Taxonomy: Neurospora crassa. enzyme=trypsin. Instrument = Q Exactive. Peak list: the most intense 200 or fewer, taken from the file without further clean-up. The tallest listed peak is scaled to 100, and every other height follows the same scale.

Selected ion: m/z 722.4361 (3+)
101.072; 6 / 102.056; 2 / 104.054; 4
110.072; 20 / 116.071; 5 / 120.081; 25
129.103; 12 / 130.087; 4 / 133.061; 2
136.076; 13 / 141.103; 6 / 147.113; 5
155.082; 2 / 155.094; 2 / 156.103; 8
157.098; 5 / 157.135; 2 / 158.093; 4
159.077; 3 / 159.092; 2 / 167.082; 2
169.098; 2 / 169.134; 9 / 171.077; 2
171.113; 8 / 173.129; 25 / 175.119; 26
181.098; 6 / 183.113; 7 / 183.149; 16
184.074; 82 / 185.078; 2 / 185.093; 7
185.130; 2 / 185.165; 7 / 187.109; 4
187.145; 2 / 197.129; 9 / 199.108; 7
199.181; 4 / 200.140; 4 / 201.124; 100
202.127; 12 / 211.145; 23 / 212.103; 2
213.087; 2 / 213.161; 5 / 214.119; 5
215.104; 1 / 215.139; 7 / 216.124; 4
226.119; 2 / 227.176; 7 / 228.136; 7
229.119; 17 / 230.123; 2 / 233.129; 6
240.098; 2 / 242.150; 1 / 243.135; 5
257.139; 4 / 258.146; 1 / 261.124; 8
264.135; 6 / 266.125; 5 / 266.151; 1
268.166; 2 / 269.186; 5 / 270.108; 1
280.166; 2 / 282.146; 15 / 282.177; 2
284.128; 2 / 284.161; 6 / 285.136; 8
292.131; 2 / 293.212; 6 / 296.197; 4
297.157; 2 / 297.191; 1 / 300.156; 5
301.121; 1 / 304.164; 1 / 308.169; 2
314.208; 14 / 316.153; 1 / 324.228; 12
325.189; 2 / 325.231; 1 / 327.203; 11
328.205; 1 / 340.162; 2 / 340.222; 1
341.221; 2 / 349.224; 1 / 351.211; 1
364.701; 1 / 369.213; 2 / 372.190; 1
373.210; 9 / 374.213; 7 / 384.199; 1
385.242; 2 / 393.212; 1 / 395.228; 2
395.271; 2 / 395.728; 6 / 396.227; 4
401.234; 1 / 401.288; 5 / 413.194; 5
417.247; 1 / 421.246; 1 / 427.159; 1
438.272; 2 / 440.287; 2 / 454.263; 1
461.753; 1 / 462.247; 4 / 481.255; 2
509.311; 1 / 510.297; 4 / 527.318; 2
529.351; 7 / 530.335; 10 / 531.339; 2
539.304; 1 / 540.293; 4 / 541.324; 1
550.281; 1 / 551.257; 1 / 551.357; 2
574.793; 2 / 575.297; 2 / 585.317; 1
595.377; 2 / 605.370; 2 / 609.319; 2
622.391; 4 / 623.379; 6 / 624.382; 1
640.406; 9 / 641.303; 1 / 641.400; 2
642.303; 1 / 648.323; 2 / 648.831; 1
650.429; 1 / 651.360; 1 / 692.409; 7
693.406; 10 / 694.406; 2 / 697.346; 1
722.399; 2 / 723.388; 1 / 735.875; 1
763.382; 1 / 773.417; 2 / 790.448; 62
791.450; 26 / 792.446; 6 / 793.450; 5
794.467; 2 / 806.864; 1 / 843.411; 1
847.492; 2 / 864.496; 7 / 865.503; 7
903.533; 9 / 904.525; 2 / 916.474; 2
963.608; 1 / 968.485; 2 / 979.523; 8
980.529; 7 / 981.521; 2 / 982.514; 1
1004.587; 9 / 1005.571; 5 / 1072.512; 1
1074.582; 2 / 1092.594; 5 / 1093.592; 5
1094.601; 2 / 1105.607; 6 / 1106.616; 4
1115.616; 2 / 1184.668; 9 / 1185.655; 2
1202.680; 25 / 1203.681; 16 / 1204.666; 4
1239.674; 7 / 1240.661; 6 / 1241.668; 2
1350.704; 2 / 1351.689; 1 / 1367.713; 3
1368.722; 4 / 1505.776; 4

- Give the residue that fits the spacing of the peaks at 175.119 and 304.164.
  Observed 129.045, residue mass 129.043, matched to glutamate (E).

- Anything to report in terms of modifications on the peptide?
  The answer is no.

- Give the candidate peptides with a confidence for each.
  SLLVNLPILPTTLPYLLER
Probability correct: 99%

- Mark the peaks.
  - 102.056: imm E
- 136.076: imm Y
- 158.093: y1-NH3
- 173.129: a2
- 175.119: y1
- 183.113: b2-H2O
- 201.124: b2
- 202.127: b2 isotope
- 282.146: int(PTT-H2O)
- 296.197: b3-H2O
- 300.156: int(PTT)
- 304.164: y2
- 314.208: b3
- 324.228: int(LPI)
- 325.189: int(NLP)
- 325.231: int(LPI) isotope
- 327.203: int(LVN)
- 328.205: int(LVN) isotope
- 395.271: b4-H2O
- 395.728: y6^2
- 396.227: y6^2 isotope
- 417.247: y3
- 438.272: int(NLPI)
- 440.287: int(LLVN)
- 509.311: b5-H2O
- 510.297: b5-NH3
- 527.318: b5
- 530.335: y4
- 531.339: y4 isotope
- 622.391: b6-H2O
- 623.379: b6-NH3
- 624.382: b6-NH3 isotope
- 640.406: b6
- 773.417: y6-NH3
- 790.448: y6
- 791.450: y6 isotope
- 903.533: y7
- 1004.587: y8
- 1184.668: y10-H2O
- 1185.655: y10-NH3
- 1202.680: y10
- 1203.681: y10 isotope

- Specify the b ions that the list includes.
  b2, b3, b5 and b6.

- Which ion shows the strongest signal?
  m/z: 201.124 | Ion: b2 | Description: the first 2 residues (SL), charge 1+